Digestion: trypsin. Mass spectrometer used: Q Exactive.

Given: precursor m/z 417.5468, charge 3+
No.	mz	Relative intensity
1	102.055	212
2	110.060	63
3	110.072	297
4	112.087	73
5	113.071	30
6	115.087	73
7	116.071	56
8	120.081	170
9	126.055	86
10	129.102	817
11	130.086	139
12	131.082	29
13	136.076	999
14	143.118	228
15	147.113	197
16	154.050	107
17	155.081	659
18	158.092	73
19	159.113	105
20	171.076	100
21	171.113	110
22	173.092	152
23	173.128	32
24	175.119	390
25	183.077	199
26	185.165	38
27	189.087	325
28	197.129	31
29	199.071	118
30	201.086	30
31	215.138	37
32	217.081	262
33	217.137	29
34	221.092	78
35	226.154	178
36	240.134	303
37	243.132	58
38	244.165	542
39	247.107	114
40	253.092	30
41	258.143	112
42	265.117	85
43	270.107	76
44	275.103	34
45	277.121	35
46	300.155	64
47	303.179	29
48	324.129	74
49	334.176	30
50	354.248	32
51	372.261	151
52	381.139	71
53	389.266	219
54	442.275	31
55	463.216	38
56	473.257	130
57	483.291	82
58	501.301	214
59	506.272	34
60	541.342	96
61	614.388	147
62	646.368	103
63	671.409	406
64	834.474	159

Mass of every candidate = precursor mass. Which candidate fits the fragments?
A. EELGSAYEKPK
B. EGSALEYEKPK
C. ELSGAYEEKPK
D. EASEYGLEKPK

Answer: D
b and y ions that find a matching peak: 4 for A, 4 for B, 5 for C and 8 for D.

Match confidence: 99%
Explained peaks: 102.055 a1+ | 129.102 y1-H2O+ | 130.086 y1-NH3+ | 136.076 imm(Y) | 147.113 y1+ | 173.092 a2+ | 183.077 b2-H2O+ | 201.086 b2+ | 226.154 y2-H2O+ | 244.165 y2+ | 270.107 b3-H2O+ | 300.155 internal-GLE | 334.176 internal-YGL | 354.248 y3-H2O+ | 372.261 y3+ | 463.216 internal-EYGL | 473.257 y8-H2O++ | 483.291 y4-H2O+ | 501.301 y4+ | 614.388 y5+ | 671.409 y6+ | 834.474 y7+